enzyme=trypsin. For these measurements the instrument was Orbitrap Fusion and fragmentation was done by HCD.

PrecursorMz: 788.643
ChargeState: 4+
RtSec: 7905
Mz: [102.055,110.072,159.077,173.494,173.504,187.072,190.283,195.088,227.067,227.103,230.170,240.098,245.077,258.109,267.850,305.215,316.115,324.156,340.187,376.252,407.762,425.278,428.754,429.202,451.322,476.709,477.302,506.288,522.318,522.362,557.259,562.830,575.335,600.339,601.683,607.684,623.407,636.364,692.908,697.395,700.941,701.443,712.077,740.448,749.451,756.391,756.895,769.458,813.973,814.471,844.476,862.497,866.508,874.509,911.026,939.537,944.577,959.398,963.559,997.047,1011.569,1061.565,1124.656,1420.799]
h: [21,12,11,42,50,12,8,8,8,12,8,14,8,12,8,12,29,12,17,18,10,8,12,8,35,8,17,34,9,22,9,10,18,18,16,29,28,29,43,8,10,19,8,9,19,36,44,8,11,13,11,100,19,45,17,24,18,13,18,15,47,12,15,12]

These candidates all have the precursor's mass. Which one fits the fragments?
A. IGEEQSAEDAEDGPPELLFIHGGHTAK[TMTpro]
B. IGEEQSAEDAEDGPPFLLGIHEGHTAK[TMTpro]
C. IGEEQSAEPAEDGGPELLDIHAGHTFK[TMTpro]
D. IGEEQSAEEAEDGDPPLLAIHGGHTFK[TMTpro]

Answer: A
In terms of matched b and y ions, the counts are 22 for A, 15 for B, 3 for C and 6 for D.

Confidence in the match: very strong, 99%
Annotated peaks: 862.497 = y13²⁺, 1011.569 = y7, 874.509 = y6, 692.908 = y10²⁺, 451.322 = y1, 506.288 = y7²⁺, 316.115 = GEE internal, 636.364 = y9²⁺, 607.684 = y14³⁺, 623.407 = y3, 939.537 = y15²⁺, 522.362 = y2, 102.055 = Imm-E, 749.451 = y11²⁺, 575.335 = y13³⁺, 600.339 = PELLF internal, 911.026 = y14²⁺, 340.187 = PEL internal, 997.047 = y16²⁺, 1124.656 = y8, 240.098 = EQ-H2O internal, 814.471 = y12²⁺ 13C, 959.398 = b9, 187.072 = GE internal, 324.156 = PPE internal, 227.103 = PE internal, 110.072 = Imm-H, 1061.565 = y17²⁺, 428.754 = y6-H2O²⁺, 305.215 = intact tag, 258.109 = EQ internal, 159.077 = SA internal, 813.973 = y12²⁺, 562.830 = y8²⁺, 557.259 = b5, 740.448 = y11-H2O²⁺, 429.202 = b4, 245.077 = ED internal, 195.088 = HG internal, 697.395 = PPELLF internal, 227.067 = ED-H2O internal